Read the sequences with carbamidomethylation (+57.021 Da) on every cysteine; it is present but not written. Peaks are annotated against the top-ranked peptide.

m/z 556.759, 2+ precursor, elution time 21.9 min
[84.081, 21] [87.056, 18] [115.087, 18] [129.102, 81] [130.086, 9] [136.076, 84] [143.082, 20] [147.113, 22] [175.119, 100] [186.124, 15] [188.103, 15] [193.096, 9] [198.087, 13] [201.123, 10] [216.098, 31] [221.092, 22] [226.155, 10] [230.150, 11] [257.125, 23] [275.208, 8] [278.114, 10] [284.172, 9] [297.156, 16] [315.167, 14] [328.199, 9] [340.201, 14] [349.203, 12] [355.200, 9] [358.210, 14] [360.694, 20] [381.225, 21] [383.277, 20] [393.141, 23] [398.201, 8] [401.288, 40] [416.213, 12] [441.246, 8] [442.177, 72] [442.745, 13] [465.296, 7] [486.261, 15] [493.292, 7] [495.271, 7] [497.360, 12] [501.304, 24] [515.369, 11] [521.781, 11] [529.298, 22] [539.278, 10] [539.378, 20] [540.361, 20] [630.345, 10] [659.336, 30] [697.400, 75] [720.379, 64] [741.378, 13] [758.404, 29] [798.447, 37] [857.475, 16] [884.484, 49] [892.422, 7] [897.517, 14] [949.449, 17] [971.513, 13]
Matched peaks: y1 (147.11) | y2 (284.17) | y3 (381.23) | y4 (495.27) | y6 (720.38) | y6++ (360.69) | y8 (892.42) | y9 (949.45) | b2 (221.09) | b3 (278.11) | b4 (393.14) | y1-H2O (129.10) | y1-NH3 (130.09) | a2 (193.10) | Imm-K-NH3 (84.08) | Imm-N (87.06) | Imm-Y (136.08)
Match: YGGDPQNPHK
Match confidence: 0.99
Calculated monoisotopic mass: 1111.5047 Da | Backbone bonds with an ion: 8 of 9 | From protein: Large ribosomal subunit protein uL30m (MRPL30, Q8TCC3) | Organism: Homo sapiens | Neutral mass: 1111.503 Da

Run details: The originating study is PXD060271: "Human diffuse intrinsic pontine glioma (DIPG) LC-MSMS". The sample comes from Homo sapiens. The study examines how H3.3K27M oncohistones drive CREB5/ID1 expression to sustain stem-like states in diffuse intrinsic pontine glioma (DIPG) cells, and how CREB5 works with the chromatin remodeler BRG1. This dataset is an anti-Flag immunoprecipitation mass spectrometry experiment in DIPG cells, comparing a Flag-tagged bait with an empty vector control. The enzyme used for digestion was trypsin. Fragmentation was carried out by HCD, with Q Exactive HF as the instrument.